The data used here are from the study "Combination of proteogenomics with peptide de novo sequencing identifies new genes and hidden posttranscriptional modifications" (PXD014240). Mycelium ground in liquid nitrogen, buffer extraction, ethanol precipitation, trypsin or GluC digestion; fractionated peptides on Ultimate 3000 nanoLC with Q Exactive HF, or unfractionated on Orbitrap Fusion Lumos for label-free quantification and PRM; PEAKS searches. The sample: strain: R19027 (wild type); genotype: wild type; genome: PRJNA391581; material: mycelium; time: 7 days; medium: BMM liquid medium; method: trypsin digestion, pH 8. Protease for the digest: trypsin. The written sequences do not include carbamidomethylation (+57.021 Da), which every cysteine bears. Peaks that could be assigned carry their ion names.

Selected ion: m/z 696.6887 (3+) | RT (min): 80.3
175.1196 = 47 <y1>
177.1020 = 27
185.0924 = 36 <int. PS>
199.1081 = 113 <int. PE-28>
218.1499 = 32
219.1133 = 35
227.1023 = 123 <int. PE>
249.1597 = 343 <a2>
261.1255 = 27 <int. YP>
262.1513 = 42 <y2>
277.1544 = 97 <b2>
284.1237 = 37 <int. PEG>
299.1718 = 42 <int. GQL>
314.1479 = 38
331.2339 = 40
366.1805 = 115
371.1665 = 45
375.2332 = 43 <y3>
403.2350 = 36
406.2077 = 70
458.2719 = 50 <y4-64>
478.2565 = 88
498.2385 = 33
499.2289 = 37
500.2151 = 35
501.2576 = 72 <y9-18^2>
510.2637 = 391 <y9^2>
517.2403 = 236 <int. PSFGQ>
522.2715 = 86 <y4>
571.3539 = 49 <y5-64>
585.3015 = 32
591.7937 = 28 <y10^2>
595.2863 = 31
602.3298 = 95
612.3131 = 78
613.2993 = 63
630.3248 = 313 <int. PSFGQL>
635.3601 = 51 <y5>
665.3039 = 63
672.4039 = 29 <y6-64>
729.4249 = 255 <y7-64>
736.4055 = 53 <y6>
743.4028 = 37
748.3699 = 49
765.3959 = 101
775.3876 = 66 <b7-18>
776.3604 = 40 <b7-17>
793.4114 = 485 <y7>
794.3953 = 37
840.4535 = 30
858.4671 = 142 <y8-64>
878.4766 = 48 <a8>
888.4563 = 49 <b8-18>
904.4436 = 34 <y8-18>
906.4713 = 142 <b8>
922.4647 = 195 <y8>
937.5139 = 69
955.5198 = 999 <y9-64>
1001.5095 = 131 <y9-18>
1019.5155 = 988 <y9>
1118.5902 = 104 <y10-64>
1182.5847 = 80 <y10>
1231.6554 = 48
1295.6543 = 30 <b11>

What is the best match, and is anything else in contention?
LYPSFGQLYPEGTLM[Oxidation]LSR
How sure: secure, 99%

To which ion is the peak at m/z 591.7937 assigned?
That peak, m/z 591.7937, is y10^2: the last 10 residues (YPEGTLMLSR), charge 2+.